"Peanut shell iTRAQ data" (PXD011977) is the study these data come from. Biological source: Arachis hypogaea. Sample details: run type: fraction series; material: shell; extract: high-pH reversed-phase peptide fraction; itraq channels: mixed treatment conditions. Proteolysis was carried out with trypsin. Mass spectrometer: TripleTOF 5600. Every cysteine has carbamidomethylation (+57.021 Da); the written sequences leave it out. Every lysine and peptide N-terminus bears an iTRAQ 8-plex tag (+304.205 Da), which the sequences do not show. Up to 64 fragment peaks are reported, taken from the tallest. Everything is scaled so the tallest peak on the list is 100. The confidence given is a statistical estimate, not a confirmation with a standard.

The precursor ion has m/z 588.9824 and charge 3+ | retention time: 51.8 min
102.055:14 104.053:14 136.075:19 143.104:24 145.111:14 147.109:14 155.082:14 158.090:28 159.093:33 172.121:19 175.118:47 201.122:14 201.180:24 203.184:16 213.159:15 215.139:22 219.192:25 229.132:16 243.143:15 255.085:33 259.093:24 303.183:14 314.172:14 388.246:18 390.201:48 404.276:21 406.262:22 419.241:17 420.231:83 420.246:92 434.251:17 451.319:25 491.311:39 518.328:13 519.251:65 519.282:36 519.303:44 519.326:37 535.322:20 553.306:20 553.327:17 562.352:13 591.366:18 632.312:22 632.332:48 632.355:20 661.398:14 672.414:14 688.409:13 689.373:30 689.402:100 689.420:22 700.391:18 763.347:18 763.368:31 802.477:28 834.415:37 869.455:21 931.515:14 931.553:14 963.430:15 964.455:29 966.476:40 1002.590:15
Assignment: DVAVLEAMLESGAR (secure, 99%)
Modified residues: only the fixed ones
Monoisotopic mass: 1763.9394 Da
Mass error: -8.0 ppm
Explained intensity: 33%
Backbone bonds with an ion: 9 of 13
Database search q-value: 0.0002
Taxon: Arachis hypogaea
Precursor neutral mass: 1763.925 Da
Labelled peaks: 420.246 b1 | 519.251 y5 | 632.332 y6 | 175.118 y1 | 519.303 b2 | 491.311 a2 | 834.415 y8 | 763.368 y7 | 158.090 y1-NH3 | 689.420 b4 | 229.132 y2-NH3 | 1002.590 b7 | 104.053 imm M | 931.553 b6 | 102.055 imm E | 314.172 int. LEA | 303.183 y3 | 562.352 a3